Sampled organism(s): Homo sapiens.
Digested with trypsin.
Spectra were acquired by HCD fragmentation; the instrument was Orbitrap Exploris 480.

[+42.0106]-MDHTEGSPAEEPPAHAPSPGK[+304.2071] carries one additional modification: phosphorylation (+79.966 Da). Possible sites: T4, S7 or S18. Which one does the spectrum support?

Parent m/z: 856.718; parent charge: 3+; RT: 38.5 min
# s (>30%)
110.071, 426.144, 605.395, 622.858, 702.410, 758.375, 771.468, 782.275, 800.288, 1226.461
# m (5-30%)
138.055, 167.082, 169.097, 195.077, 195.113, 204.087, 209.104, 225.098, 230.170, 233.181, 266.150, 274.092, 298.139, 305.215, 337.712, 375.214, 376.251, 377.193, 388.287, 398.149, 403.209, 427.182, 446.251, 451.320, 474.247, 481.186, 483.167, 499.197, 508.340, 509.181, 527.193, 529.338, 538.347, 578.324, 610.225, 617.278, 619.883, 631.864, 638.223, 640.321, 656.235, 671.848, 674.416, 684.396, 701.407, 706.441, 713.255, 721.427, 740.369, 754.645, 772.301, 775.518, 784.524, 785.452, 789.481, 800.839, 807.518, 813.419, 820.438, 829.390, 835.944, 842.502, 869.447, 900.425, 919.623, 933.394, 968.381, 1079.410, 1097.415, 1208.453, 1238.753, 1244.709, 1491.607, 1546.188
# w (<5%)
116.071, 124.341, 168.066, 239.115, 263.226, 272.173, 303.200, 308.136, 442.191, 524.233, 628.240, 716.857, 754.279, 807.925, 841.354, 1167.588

The assignment to S18 agrees with b7 at 800.288, b10 at 1097.415 and b11 at 1226.461, while the assignment to S7 does not. The ions b4 at 527.193, b7 at 800.288 and b11 at 1226.461 fit S18 and not T4. Result: site S18, [+42.0106]-MDHTEGSPAEEPPAHAPS[+79.9663]PGK[+304.2071].

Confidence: secure, 99%
Ions assigned:
451.320,y1
508.340,y2
605.395,y3
303.200,y3++
869.447,y5
671.848,y10++
426.144,b3
527.193,b4
656.235,b5
713.255,b6
800.288,b7
968.381,b9
1097.415,b10
1226.461,b11
1491.607,b14
674.416,y4-H3PO4
337.712,y4-H3PO4++
771.468,y5-H3PO4
842.502,y6-H3PO4
1244.709,y10-H3PO4
622.858,y10-H3PO4++
835.944,y14-H3PO4++
509.181,b4-H2O
638.223,b5-H2O
782.275,b7-H2O
1079.410,b10-H2O
1208.453,b11-H2O
841.354,b16-H2O++
933.394,b18-H3PO4++
398.149,a3
499.197,a4
628.240,a5
169.097,internal-PA
195.113,internal-PP
209.104,internal-AH
239.115,internal-HT
266.150,internal-PPA
298.139,internal-PAE
377.193,internal-PAHA
403.209,internal-PPAH
427.182,internal-PAEE
474.247,internal-PPAHA
524.233,internal-PAEEP
110.071,H immonium
305.215,cleaved tag